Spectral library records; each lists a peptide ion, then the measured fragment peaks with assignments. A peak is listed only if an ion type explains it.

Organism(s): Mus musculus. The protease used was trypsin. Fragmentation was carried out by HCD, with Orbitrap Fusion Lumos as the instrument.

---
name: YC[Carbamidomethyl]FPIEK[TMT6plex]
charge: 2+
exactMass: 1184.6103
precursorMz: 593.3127
ms2:
- mz: 120.081
  intensity: 38
  annotation: "imm. F"
- mz: 133.043
  intensity: 2
  annotation: "imm. C(cam)"
- mz: 136.076
  intensity: 39
  annotation: "imm. Y"
- mz: 183.149
  intensity: 18
  annotation: "int. PI-CO"
- mz: 211.144
  intensity: 5
  annotation: "int. PI"
- mz: 217.134
  intensity: 4
  annotation: "int. FP-CO"
- mz: 230.170
  intensity: 16
  annotation: "whole tag"
- mz: 245.128
  intensity: 4
  annotation: "int. FP"
- mz: 296.106
  intensity: 10
  annotation: "a2"
- mz: 324.101
  intensity: 27
  annotation: "b2"
- mz: 340.187
  intensity: 2
  annotation: "int. PIE"
- mz: 358.231
  intensity: 12
  annotation: "y4++"
- mz: 376.276
  intensity: 32
  annotation: "y1"
- mz: 431.765
  intensity: 1
  annotation: "y5++"
- mz: 471.170
  intensity: 2
  annotation: "b3"
- mz: 487.255
  intensity: 1
  annotation: "int. FPIE"
- mz: 487.308
  intensity: 5
  annotation: "y2-H2O"
- mz: 505.318
  intensity: 58
  annotation: "y2"
- mz: 618.402
  intensity: 34
  annotation: "y3"
- mz: 697.445
  intensity: 3
  annotation: "y4-H2O"
- mz: 715.455
  intensity: 100
  annotation: "y4"
- mz: 862.523
  intensity: 21
  annotation: "y5"
Assignment confidence: 98%

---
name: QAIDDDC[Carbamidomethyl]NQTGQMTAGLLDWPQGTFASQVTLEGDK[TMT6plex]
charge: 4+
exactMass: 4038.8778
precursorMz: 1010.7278
ms2:
- mz: 120.081
  intensity: 11
  annotation: "imm. F"
- mz: 159.091
  intensity: 24
  annotation: "imm. W"
- mz: 200.103
  intensity: 9
  annotation: "b2"
- mz: 216.098
  intensity: 8
  annotation: "int. SQ"
- mz: 226.118
  intensity: 18
  annotation: "int. PQ"
- mz: 229.118
  intensity: 9
  annotation: "int. ID"
- mz: 230.170
  intensity: 37
  annotation: "whole tag"
- mz: 283.140
  intensity: 10
  annotation: "int. PQG"
- mz: 287.135
  intensity: 9
  annotation: "int. QTG"
- mz: 313.187
  intensity: 10
  annotation: "b3"
- mz: 376.276
  intensity: 79
  annotation: "y1"
- mz: 384.188
  intensity: 11
  annotation: "int. PQGT"
- mz: 491.303
  intensity: 22
  annotation: "y2"
- mz: 548.324
  intensity: 100
  annotation: "y3"
- mz: 602.294
  intensity: 11
  annotation: "int. PQGTFA"
- mz: 659.356
  intensity: 12
  annotation: "y4-H2O"
- mz: 677.367
  intensity: 85
  annotation: "y4"
- mz: 790.450
  intensity: 42
  annotation: "y5"
- mz: 891.498
  intensity: 76
  annotation: "y6"
- mz: 903.975
  intensity: 10
  annotation: "y15++"
- mz: 990.566
  intensity: 30
  annotation: "y7"
- mz: 1043.375
  intensity: 12
  annotation: "b9-NH3"
- mz: 1060.401
  intensity: 10
  annotation: "b9"
- mz: 1118.624
  intensity: 8
  annotation: "y8"
- mz: 1144.422
  intensity: 7
  annotation: "b10-NH3"
- mz: 1161.442
  intensity: 7
  annotation: "b10"
- mz: 1205.657
  intensity: 23
  annotation: "y9"
- mz: 1276.694
  intensity: 16
  annotation: "y10"
- mz: 1328.512
  intensity: 7
  annotation: "b12-H2O"
- mz: 1346.529
  intensity: 8
  annotation: "b12"
- mz: 1423.763
  intensity: 9
  annotation: "y11"
Assignment confidence: 99%